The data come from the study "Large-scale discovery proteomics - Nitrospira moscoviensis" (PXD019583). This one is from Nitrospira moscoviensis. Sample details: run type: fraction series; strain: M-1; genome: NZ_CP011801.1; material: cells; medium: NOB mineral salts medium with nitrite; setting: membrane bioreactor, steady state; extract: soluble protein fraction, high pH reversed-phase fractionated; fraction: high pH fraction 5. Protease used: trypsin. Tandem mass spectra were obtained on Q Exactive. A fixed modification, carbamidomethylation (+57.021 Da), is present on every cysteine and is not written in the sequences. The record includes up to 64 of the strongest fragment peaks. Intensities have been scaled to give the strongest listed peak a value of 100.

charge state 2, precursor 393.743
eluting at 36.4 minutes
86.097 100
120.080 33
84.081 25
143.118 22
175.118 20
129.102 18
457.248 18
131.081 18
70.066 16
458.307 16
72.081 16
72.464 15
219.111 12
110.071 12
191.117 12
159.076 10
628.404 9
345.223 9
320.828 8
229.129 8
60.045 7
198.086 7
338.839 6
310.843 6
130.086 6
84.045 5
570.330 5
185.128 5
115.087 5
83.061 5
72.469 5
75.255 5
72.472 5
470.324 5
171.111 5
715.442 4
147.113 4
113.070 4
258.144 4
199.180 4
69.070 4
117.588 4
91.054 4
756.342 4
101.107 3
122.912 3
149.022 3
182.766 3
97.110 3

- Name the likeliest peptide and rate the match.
  ASGILGIR
Conf.: 0.90
Other candidates: SAVALVAR [0.05]

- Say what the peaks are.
  175.118: y1, 345.223: y3, 458.307: y4, 715.442: y7, 159.076: b2, 198.086: b3-H2O, 131.081: a2, 258.144: SGI internal, 60.045: Imm-S, 86.097: Imm-L/I

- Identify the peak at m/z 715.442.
  The signal at m/z 715.442 is annotated y7: the last 7 residues (SGILGIR), charge 1+.

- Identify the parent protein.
  3-oxoacyl-[acyl-carrier-protein] synthase 3 (fabH, A0A0K2G958), residues 177 to 184.

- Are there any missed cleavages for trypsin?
  Zero.